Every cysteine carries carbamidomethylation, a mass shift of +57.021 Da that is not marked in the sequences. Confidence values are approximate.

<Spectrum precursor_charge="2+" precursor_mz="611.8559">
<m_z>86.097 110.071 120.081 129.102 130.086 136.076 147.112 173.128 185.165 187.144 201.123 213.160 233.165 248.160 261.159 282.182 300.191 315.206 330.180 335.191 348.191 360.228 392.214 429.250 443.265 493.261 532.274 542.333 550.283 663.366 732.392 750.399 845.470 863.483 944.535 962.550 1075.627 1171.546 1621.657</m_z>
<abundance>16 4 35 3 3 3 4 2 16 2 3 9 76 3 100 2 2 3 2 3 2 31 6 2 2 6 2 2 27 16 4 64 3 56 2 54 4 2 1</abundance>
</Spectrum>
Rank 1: FLVISIGTGSTK
Confidence in the match: 0.99
Alternative assignments: -
Modified residues: none
Chemical formula: C56H95N13O17
Calculated monoisotopic mass: 1221.6969 Da
Precursor mass error: +0.3 ppm
Explained intensity: 96%
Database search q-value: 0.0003
Identified fragments:
m/z 261.159: b2
m/z 233.165: a2
m/z 750.399: y8
m/z 863.483: y9
m/z 962.550: y10
m/z 120.081: imm F
m/z 360.228: b3
m/z 550.283: y6
m/z 86.097: imm L/I
m/z 663.366: y7
m/z 185.165: internal-LV-CO
m/z 213.160: internal-LV
m/z 493.261: y5
m/z 392.214: y4
m/z 1075.627: y11
m/z 147.112: y1
m/z 732.392: y8-H2O
m/z 845.470: y9-H2O
m/z 129.102: y1-H2O
m/z 335.191: y3
m/z 248.160: y2
m/z 130.086: y1-NH3
m/z 201.123: internal-IS
m/z 300.191: internal-VIS
m/z 532.274: y6-H2O
m/z 542.333: b5-H2O
m/z 282.182: internal-VIS-H2O
m/z 944.535: y10-H2O
m/z 173.128: internal-IS-CO

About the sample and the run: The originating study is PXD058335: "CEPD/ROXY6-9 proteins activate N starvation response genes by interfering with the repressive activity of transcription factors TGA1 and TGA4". Sample organism: Arabidopsis thaliana. Conditions of this sample: strain: Col-0; material: root; treatment: biotin 150 µM, 1 h; extract: streptavidin pull-down of biotinylated proteins. Protease: trypsin. Measured on Q Exactive HF. The software merged each recognised isotope cluster into one peak at charge 1.